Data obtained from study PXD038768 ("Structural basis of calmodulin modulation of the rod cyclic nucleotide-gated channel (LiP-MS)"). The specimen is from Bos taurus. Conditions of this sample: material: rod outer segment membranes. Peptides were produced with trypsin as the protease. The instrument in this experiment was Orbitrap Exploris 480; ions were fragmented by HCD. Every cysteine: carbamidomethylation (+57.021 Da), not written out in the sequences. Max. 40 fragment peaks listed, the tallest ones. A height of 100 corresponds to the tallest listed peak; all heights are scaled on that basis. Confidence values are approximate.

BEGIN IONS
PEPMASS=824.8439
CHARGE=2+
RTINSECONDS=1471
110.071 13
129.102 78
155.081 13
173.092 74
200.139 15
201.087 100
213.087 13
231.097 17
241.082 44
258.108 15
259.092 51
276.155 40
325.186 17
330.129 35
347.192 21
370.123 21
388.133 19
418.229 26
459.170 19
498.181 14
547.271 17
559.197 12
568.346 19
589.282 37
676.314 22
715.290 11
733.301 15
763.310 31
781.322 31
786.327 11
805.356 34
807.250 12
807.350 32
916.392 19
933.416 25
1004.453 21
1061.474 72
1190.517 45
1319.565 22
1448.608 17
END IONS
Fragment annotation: 418.229 (y4); 547.271 (y5 +E); 676.314 (y6 +E); 1061.474 (y10); 1190.517 (y11 +E); 1319.565 (y12 +E); 1448.608 (y13 +E); 201.087 (b2 +EA); 330.129 (b3 +E); 459.170 (b4 +E); 129.102 (y1-H2O); 200.139 (y2-H2O); 173.092 (a2); 258.108 (EGA internal); 370.123 (EEE-H2O internal); 388.133 (EEE internal)
Interpretation: EAEEEEGAQEEEAAK
Match probability: 95%
Formula: C65H101N17O33 | Share of listed intensity explained: 52% | Protein: Neurofilament light polypeptide (NEFL, P02548) | Location: 498-512 | Organism: Bos taurus | Measured neutral mass: 1647.673 Da